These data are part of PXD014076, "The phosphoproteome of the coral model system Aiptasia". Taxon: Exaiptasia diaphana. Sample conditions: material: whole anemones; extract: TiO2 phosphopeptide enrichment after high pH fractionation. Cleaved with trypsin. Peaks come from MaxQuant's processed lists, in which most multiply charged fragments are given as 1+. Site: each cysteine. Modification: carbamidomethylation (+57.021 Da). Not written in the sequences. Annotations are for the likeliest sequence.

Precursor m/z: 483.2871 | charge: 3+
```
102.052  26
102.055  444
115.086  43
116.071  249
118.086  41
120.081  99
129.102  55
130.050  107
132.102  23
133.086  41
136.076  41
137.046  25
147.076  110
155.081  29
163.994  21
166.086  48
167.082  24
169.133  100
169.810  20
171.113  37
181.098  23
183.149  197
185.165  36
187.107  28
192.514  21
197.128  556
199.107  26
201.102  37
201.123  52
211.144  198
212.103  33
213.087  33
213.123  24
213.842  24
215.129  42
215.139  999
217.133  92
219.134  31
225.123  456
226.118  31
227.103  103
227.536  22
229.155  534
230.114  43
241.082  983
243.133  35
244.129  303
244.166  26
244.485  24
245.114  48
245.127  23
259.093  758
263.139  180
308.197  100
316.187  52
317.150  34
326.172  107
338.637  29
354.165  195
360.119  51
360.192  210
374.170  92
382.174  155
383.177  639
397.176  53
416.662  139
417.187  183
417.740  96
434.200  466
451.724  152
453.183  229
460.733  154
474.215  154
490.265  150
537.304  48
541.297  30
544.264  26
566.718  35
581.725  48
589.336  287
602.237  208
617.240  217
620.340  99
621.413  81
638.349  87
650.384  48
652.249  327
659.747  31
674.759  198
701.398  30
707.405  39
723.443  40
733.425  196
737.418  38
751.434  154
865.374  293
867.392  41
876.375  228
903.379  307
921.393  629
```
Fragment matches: no assignments
Candidate: unassigned